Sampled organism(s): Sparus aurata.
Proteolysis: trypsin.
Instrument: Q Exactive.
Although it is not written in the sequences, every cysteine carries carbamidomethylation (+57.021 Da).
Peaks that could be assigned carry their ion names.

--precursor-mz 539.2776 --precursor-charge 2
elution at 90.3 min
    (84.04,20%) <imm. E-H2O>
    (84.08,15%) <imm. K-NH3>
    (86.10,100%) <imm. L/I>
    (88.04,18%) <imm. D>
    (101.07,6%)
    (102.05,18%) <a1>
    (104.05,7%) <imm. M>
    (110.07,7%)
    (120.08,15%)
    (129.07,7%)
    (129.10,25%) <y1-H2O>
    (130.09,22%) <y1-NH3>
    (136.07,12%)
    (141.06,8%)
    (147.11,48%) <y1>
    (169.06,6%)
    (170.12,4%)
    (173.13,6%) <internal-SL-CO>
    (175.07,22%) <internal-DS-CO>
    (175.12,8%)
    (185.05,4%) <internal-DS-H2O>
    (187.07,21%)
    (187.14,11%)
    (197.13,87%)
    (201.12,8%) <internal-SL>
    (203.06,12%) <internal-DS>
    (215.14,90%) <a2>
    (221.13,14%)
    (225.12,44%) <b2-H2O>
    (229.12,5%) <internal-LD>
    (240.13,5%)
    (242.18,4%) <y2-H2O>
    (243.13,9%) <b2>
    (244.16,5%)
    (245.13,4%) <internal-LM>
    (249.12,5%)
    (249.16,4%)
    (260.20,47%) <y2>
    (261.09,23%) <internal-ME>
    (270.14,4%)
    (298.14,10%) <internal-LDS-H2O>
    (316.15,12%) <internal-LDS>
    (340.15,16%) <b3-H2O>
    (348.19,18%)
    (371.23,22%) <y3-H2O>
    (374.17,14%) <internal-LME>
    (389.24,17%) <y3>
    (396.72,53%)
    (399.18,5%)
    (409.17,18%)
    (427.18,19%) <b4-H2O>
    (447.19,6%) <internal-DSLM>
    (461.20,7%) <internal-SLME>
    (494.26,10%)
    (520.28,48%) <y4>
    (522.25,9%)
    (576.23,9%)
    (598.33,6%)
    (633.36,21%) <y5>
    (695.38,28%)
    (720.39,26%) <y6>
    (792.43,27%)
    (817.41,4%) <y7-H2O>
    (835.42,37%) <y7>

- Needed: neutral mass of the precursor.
  Subtract 1.00728 from the m/z and multiply the result by 2: 1076.541 Da.

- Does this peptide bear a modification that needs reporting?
  No reportable modification.

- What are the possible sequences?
  ELDSLMEIK, 99%

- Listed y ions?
  y1, y2, y3, y4, y5, y6 and y7.

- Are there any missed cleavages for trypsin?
  No.